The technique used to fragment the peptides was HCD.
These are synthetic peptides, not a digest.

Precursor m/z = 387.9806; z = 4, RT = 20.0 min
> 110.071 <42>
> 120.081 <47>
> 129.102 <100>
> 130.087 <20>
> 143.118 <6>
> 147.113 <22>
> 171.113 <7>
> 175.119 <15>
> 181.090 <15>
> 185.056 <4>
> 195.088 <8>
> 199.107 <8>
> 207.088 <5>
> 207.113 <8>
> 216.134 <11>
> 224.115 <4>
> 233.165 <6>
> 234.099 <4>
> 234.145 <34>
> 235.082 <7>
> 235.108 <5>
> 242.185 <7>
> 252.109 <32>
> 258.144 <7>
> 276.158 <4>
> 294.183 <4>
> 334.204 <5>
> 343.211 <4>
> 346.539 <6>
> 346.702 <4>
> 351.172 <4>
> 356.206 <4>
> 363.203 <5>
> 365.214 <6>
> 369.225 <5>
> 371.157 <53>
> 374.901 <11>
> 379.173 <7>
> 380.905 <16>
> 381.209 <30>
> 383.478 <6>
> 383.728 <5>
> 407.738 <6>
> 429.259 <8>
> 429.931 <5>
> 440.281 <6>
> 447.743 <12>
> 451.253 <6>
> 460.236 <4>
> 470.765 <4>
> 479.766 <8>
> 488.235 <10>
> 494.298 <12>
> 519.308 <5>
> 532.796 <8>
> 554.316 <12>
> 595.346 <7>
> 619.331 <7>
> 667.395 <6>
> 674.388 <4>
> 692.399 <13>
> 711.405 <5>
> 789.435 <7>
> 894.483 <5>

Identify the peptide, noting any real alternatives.
HNHVKLKPTIFSK
Certainty: almost certain
Alternative assignments: nothing close

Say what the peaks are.
129.102 -> y1-H2O, 371.157 -> b3-H2O, 120.081 -> imm(F), 110.071 -> imm(H), 234.145 -> y2, 252.109 -> b2, 381.209 -> y3, 147.113 -> y1, 130.087 -> y1-NH3, 692.399 -> y6, 494.298 -> y4, 216.134 -> y2-H2O, 488.235 -> b4, 207.113 -> int(FS-CO), 195.088 -> b3^2, 429.259 -> b7^2, 199.107 -> int(PT), 171.113 -> int(PT-CO), 242.185 -> int(KL), 235.082 -> b2-NH3, 595.346 -> y5, 383.478 -> precursor-H2O^4, 365.214 -> b6^2, 235.108 -> int(FS), 519.308 -> b9-H2O^2, 711.405 -> b6-H2O, 363.203 -> y3-H2O, 383.728 -> precursor-NH3^4, 674.388 -> y6-H2O, 356.206 -> b6-H2O^2, 234.099 -> b2-H2O, 346.702 -> y6^2, 224.115 -> a2